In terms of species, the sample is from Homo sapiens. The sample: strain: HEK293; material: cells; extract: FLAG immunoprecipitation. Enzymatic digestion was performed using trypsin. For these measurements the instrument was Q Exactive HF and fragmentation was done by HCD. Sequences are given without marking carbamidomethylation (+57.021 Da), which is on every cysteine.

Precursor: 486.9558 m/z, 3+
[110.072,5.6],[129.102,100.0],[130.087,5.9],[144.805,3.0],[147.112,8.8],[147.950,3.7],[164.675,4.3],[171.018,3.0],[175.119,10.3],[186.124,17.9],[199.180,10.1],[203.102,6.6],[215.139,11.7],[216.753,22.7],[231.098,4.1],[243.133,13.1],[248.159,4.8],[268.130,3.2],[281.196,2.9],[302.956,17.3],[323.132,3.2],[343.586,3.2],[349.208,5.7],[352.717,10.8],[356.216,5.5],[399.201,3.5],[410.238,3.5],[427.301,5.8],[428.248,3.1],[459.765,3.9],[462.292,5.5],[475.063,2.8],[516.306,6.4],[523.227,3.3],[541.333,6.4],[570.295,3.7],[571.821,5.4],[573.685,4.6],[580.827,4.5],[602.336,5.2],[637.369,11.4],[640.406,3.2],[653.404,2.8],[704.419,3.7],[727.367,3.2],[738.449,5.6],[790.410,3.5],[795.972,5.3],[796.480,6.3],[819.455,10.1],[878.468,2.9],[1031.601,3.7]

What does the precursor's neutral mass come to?
With 1.00728 as the proton mass, (m/z − 1.00728) × 3 = 1457.846 Da.

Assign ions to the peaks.
147.11 (y1), 248.16 (y2), 349.21 (y3), 462.29 (y4), 704.42 (y6), 352.72 (y6++), 819.46 (y7), 459.77 (y8++), 1031.60 (y9), 516.31 (y9++), 580.83 (y10++), 637.37 (y11++), 186.12 (b2), 428.25 (b4), 541.33 (b5), 640.41 (b6), 129.10 (y1-H2O), 130.09 (y1-NH3), 571.82 (y10-H2O++), 281.20 (b3-H2O), 356.22 (int LEL)

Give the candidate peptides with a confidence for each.
GKLELVDNKITTK
Confidence in the match: very high, 99%